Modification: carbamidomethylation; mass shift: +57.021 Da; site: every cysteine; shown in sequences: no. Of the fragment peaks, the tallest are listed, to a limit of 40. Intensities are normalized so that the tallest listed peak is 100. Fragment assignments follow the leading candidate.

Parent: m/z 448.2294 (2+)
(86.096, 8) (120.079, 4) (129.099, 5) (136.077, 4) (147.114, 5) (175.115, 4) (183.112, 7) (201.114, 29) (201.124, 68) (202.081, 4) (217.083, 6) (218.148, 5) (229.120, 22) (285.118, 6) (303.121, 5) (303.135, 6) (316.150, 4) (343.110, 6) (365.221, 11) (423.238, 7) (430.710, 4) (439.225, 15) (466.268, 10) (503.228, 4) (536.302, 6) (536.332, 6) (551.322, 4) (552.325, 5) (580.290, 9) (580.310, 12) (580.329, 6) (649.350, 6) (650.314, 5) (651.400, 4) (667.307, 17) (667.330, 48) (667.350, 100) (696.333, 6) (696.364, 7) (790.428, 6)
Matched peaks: 86.10 immonium L/I, 120.08 immonium F, 147.11 y1, 201.12 a2, 218.15 y2, 229.12 b2, 316.15 b3, 365.22 y3, 439.23 prec-H2O++, 466.27 y4, 580.31 y5, 650.31 y6-NH3, 667.35 y6
Peptide matches: {"DLSNTFAK": 0.99}
PTMs: none | Theoretical neutral mass: 894.4447 Da | Precursor mass error: -0.5 ppm | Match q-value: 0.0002 | Order not shown by the fragments: D1-L2

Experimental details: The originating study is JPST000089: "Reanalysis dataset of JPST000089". The sample was obtained from Homo sapiens. Sample conditions: strain: TIG-120; material: dermal fibroblast cells. The peptides come from proteins digested with trypsin. Source instrument: TripleTOF 5600.